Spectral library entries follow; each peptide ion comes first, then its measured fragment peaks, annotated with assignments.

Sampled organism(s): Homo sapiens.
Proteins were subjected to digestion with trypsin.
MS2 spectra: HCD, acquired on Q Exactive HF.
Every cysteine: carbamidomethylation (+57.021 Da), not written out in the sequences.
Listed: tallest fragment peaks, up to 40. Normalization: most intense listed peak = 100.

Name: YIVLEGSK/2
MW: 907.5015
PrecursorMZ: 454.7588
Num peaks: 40
101.071 13
102.055 13 immonium E
104.053 11
110.071 11
120.081 34
129.102 39 y1-18
130.050 6
130.086 23 y1-17
136.076 100 immonium Y
141.066 13
143.117 6
147.113 30 y1
159.076 9
171.150 7
173.092 7
173.129 7
175.119 17
198.087 6
201.033 6
215.139 7
216.678 11
218.059 8
226.119 7
242.150 13
249.159 35 a2
258.144 8 y5-18^2+
277.155 9 b2
291.166 9 y3
294.181 11
331.197 10
389.244 8
420.211 9 y4
471.256 9
503.295 11
522.293 7
533.293 14 y5
574.330 23
632.361 33 y6
692.399 14
737.392 9
Confidence: near certain